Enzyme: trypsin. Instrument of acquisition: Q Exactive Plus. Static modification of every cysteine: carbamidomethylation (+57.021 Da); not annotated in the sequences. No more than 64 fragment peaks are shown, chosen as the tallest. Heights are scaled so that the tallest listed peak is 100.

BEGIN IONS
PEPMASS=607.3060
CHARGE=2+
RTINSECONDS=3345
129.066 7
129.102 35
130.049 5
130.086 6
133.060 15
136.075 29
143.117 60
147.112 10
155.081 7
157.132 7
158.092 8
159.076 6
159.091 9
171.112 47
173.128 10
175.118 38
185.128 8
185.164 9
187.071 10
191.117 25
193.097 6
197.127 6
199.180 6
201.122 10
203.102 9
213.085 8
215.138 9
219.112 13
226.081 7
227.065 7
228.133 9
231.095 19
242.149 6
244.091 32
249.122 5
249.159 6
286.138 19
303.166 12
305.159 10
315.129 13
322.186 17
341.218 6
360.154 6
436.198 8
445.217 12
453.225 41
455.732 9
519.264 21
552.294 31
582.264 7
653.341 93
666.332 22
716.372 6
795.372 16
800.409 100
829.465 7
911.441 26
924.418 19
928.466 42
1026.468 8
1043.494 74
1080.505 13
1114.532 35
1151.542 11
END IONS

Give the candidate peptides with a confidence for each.
VADQFTVMFR
Assignment confidence: 0.99
Could also be: nothing close

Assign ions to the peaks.
175.118 y1, 322.186 y2, 453.225 y3, 552.294 y4, 653.341 y5, 800.409 y6, 928.466 y7, 1043.494 y8, 1114.532 y9, 171.112 b2, 286.138 b3, 158.092 y1-NH3, 305.159 y2-NH3, 436.198 y3-NH3, 911.441 y7-NH3, 455.732 y7-H2O++, 1026.468 y8-NH3, 143.117 a2, 159.076 int(AD-CO), 173.128 int(TV-CO), 187.071 int(AD), 201.122 int(TV), 244.091 int(DQ), 249.122 int(FT), 315.129 int(ADQ)

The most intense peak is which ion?
The m/z 800.409 peak is y6, meaning the last 6 residues (FTVMFR), charge 1+.